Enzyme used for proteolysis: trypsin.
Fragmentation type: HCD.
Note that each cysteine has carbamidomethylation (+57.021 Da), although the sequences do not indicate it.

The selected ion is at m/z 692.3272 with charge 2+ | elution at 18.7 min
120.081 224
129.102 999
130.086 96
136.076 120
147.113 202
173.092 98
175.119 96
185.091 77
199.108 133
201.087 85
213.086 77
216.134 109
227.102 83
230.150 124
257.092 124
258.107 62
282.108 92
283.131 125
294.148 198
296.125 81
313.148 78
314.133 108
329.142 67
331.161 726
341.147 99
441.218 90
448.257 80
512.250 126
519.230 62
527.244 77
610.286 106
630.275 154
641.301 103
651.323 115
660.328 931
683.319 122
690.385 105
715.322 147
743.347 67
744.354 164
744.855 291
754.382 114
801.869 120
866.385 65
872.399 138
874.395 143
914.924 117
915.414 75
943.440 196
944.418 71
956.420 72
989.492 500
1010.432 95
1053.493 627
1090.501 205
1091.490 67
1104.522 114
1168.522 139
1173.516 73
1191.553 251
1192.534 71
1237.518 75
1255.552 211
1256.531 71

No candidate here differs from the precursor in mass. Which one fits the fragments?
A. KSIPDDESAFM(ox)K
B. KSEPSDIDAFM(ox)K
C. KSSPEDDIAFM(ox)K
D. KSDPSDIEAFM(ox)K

Option D, KSDPSDIEAFM(ox)K.

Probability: 0.99
Assignments:
120.081 imm F
129.102 y1-H2O
130.086 y1-NH3
147.113 y1
173.092 internal EA-CO
185.091 internal PS
199.108 b2-NH3
201.087 internal EA
213.086 internal DP
216.134 b2
230.150 y2-CH4SO
294.148 y2
313.148 b3-H2O
314.133 b3-NH3
331.161 b3
441.218 y3
448.257 y4-CH4SO
512.250 y4
527.244 y9++
630.275 b6
641.301 y5
660.328 parent-CH4SO++
683.319 parent-H2O++
690.385 y6-CH4SO
743.347 b7
754.382 y6
872.399 b8
943.440 b9
989.492 y9-CH4SO
1053.493 y9
1090.501 b10
1104.522 y10-CH4SO
1168.522 y10
1191.553 y11-CH4SO
1255.552 y11